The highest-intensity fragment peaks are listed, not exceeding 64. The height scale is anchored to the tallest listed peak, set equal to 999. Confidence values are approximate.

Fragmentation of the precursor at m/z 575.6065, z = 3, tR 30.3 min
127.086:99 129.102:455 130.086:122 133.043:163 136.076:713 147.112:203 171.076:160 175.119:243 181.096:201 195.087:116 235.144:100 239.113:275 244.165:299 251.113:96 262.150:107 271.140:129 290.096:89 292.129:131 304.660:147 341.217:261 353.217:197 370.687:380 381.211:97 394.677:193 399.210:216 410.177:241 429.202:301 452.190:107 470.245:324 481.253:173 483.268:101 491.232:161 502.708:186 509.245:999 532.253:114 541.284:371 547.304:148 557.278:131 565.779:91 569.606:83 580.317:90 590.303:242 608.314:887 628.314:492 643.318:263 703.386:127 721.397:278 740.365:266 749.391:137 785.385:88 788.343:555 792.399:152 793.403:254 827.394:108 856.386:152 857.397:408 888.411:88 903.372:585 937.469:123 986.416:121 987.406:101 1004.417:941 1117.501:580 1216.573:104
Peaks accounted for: C(cam) immonium at 133.043; y1+ at 175.119; b2+ at 239.113; y2+ at 262.150; internal GNV at 271.140; b6++ at 304.660; y7++ at 394.677; y3+ at 399.210; b4+ at 410.177; y8++ at 452.190; y4+ at 470.245; a5+ at 481.253; b5-H2O+ at 491.232; y9++ at 502.708; b5+ at 509.245; y5+ at 541.284; precursor-H2O+++ at 569.606; a6+ at 580.317; b6-H2O+ at 590.303; b6+ at 608.314; y6+ at 628.314; b7-H2O+ at 703.386; b7+ at 721.397; y7+ at 788.343; y8+ at 903.372; b9+ at 937.469; y9-H2O+ at 986.416; y9+ at 1004.417; y10+ at 1117.501; y11+ at 1216.573
Leading candidate: HTGNVVITN[+0.9840]C[+57.0215]SAAHSR (confidence 0.99)
Monoisotopic mass: 1723.8060 Da; Matched intensity: 58%; Bonds covered: 13 of 15; Organism: Homo sapiens

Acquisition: The sample was obtained from Homo sapiens. Experimental condition: material: lung tissue; clinical group: lung adenocarcinoma tumor; method: nanoLC-MS/MS, Q Exactive Plus, data-dependent, label-free. Enzyme used for proteolysis: trypsin. Fragment ions were generated by HCD.